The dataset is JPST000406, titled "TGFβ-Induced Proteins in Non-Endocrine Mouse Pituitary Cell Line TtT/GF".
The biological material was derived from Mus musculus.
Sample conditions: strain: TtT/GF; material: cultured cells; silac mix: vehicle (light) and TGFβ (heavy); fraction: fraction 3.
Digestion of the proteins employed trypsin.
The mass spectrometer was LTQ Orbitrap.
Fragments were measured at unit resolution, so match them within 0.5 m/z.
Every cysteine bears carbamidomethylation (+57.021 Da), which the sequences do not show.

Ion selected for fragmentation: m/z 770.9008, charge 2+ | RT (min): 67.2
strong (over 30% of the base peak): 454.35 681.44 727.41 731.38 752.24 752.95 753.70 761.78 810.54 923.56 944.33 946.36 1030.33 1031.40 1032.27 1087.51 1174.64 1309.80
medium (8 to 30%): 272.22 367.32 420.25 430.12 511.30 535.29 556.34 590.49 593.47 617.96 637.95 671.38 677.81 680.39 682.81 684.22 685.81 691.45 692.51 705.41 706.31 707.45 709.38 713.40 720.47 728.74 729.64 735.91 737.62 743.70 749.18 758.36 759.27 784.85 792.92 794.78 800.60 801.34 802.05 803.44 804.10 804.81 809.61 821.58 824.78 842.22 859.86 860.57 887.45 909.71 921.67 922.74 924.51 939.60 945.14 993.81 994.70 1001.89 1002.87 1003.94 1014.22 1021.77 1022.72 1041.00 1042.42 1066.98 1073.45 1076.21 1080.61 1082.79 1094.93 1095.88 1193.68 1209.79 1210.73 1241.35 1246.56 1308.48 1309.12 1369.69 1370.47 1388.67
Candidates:
* ACVDTALENLSTLK[Label:13C(6)]	99%
PTMs: a heavy SILAC label on K14
Formula: C58[13C]6H111N17O24S
Precursor mass error: -2.6 ppm
Matched intensity: 24%
Cleavages seen: 8 of 13
From protein: Fatty acid synthase (Fasn, P19096)
Taxon: Mus musculus
Observed mass: 1539.787 Da
Order taken from the database: A1-C2, D4-A6, N9-L10, T12-L13
Marked peaks:
| m/z | ion |
|---|---|
| 367.32 | y3 |
| 454.35 | y4 |
| 681.44 | y6 |
| 810.54 | y7 |
| 923.56 | y8 |
| 1210.73 | y11 |
| 1309.80 | y12 |
| 731.38 | b7 |
| 1087.51 | b10 |
| 1174.64 | b11 |
| 1388.67 | b13 |
| 1193.68 | y11-NH3 |
| 713.40 | b7-H2O |
| 761.78 | parent-H2O(2+) |
| 924.51 | y8 isotope |